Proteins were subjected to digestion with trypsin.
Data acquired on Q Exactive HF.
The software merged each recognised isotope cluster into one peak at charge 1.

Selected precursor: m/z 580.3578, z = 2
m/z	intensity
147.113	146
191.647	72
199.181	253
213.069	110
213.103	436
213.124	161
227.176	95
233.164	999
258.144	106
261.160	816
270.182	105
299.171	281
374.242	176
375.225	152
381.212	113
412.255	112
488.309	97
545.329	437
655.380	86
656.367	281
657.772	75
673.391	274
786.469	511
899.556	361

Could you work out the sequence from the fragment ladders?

The 2+ precursor ion, m/z 580.3578, has neutral mass 1158.701 Da.

y ions, from the C-terminus, starting at water plus a proton (19.018):
y1 147.113: +128.095 = K
y3 375.225: +228.112 = a gap consistent with D + L/I, or E + V, or M + P
y4 488.309: +113.084 = L/I
y5 545.329: +57.020 = G
y6 673.391: +128.062 = Q
y7 786.469: +113.078 = L/I
y8 899.556: +113.087 = L/I
Taking the last y ion from MH+ leaves 260.15 = a gap consistent with F + L/I

b fragments, read from the N-terminus, starting with one proton (1.007):
b2 261.160: +260.153 = a gap consistent with F + L/I
b3 374.242: +113.082 = L/I

Reading, N- to C-terminus: [260.153]LLQGL[228.112]K (unresolved stretches are given as masses). Each L may be isoleucine.

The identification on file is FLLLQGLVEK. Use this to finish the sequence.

The gap of 260.153 is FL, calculated 260.152.
The gap of 228.112 is VE, calculated 228.111.
The whole peptide comes to 1158.701 Da, against 1158.701 measured.

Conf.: 0.99
Fragment assignments:
- y1, 147.113
- internal-LL-CO, 199.181
- internal-LL, 227.176
- a2, 233.164
- y2-H2O, 258.144
- b2, 261.160
- internal-GLV, 270.182
- internal-LQG, 299.171
- b3, 374.242
- y3, 375.225
- internal-LLQG, 412.255
- y4, 488.309
- y5, 545.329
- b6-NH3, 655.380
- y6-NH3, 656.367
- y6, 673.391
- y7, 786.469
- y8, 899.556